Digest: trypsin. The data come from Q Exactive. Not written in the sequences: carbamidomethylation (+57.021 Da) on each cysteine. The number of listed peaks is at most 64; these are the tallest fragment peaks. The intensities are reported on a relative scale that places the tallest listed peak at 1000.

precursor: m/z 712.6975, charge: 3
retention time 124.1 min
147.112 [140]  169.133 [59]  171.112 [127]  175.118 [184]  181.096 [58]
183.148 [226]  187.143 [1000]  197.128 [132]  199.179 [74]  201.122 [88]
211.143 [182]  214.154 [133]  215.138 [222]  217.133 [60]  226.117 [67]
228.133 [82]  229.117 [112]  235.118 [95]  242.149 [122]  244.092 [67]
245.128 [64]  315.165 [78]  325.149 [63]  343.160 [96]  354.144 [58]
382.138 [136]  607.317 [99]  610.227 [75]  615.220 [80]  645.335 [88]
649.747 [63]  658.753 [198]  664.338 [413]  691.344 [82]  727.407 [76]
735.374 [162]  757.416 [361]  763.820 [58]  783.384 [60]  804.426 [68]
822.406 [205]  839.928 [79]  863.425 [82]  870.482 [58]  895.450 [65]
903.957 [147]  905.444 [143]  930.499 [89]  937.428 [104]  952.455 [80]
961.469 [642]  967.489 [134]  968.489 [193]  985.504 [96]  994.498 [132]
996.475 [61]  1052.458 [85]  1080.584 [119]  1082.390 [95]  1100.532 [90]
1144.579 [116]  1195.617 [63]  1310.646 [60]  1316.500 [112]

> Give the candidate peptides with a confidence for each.
TIDQLRPFLDDSAGGFVER
Conf.: 99%
Other possibilities: none in contention

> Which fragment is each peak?
y1 175.118
y5 607.317
y6 664.338
y7 735.374
y8 822.406
y9 937.428
y10 1052.458
y14(2+) 783.384
y15(2+) 839.928
y16(2+) 903.957
y17(2+) 961.469
b2 215.138
b6 727.407
y16-17(2+) 895.450
b2-18 197.128
a2 187.143
int ID-28 201.122
int QL-28 214.154
int PF-28 217.133
int ID 229.117
int QL 242.149
int DQ 244.092
int PF 245.128

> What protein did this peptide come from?
U4/U6 small nuclear ribonucleoprotein Prp3 (PRPF3, A0A671WNI9), residues 47 to 65.

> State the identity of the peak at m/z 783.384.
The peak at m/z 783.384 is the ion y14(2+), which here means the last 14 residues (RPFLDDSAGGFVER), charge 2+.

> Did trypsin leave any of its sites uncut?
Missed cleavages: none.